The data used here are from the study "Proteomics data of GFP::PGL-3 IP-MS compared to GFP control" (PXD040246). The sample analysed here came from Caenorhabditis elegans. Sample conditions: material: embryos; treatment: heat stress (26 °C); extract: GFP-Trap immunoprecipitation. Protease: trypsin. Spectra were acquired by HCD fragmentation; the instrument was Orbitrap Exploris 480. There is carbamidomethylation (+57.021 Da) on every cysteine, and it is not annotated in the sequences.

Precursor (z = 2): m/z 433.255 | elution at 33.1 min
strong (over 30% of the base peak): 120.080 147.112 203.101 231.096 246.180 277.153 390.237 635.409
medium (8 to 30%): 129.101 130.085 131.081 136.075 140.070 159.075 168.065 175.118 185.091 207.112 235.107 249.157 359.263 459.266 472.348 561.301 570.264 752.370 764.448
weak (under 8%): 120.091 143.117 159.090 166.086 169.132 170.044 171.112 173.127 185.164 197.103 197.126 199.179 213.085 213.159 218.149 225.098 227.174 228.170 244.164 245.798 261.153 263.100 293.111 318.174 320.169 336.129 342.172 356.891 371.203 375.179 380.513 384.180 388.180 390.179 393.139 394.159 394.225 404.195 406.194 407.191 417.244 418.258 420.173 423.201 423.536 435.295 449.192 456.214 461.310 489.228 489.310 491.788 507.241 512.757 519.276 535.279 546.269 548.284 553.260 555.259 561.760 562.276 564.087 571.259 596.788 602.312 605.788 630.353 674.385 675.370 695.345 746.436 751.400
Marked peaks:
m/z 129.101: y_1-H2O
m/z 130.085: y_1-NH3
m/z 136.075: Imm-Y
m/z 147.112: y_1
m/z 185.164: int(LV-CO)
m/z 199.179: int(LL-CO)
m/z 203.101: a_2
m/z 213.085: b_2-H2O
m/z 213.159: int(LV)
m/z 227.174: int(LL)
m/z 228.170: y_2-H2O
m/z 231.096: b_2
m/z 246.180: y_2
m/z 249.157: int(YL-CO)
m/z 277.153: int(YL)
m/z 293.111: int(EY)
m/z 359.263: y_3
m/z 390.237: int(YLL)
m/z 394.159: b_3
m/z 406.194: int(EYL)
m/z 472.348: y_4
m/z 489.228: b_4-H2O
m/z 507.241: b_4
m/z 519.276: int(EYLL)
m/z 602.312: b_5-H2O
m/z 635.409: y_5
m/z 746.436: y_6-H2O
m/z 764.448: y_6
Proposed sequence: TEYLLVK
How sure: 99%
PTMs: none
Elemental formula: C41H68N8O12
Calculated monoisotopic mass: 864.4957 Da
Explained intensity: 56%
Taxon: Caenorhabditis elegans
Observed mass: 864.495 Da